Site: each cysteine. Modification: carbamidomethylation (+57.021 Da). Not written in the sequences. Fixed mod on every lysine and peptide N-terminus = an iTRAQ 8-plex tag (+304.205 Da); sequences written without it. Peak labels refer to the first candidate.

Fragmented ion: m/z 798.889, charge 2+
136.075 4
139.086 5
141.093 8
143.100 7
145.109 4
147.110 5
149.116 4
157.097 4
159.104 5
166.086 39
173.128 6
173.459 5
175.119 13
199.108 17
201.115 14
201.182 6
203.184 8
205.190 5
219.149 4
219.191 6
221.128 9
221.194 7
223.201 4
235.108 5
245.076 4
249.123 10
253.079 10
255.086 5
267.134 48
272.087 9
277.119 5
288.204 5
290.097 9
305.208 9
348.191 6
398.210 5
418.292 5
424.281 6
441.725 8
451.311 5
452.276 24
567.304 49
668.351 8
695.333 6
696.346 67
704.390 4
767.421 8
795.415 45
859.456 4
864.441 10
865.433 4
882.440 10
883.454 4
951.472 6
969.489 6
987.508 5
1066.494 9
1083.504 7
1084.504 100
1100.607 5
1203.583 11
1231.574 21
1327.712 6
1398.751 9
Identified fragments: {"y(1)+": 166.086, "DE internal": 245.076, "y(2)-H2O+": 249.123, "y(2)+": 267.134, "SSD-H2O internal": 272.087, "SSD internal": 290.097, "y(3)-H2O+": 348.191, "a(1)+": 424.281, "b(1)+": 452.276, "b(2)+": 567.304, "a(3)+": 668.351, "b(3)+": 696.346, "a(4)+": 767.421, "b(4)+": 795.415, "b(5)-H2O+": 864.441, "b(5)+": 882.440, "b(6)-H2O+": 951.472, "b(6)+": 969.489, "b(7)-H2O+": 1066.494, "b(7)+": 1084.504, "a(8)+": 1203.583, "b(8)+": 1231.574}
First choice: FDEVSSDFVTF
Posterior probability: 99%
Mods: only the fixed ones
Molecular formula: C67[13C]7H105N14[15N]O24
Bond coverage: 10 of 10
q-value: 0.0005
Measured neutral mass: 1595.763 Da
Specificity: one end was not made by the enzyme
Residues whose order the peaks leave open: none

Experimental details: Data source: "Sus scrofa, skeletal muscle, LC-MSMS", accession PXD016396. The sample under study is from Sus scrofa domesticus. Experimental condition: run type: fraction series; strain: Duroc x Landrace x Large White crossbred; material: longissimus dorsi skeletal muscle; multiplexed diets: control (1.31% lysine), lysine deficiency (0.83% lysine), lysine rescue, pooled reference; fraction: 12. For digestion, trypsin was used. Data were collected with HCD fragmentation on Orbitrap Fusion.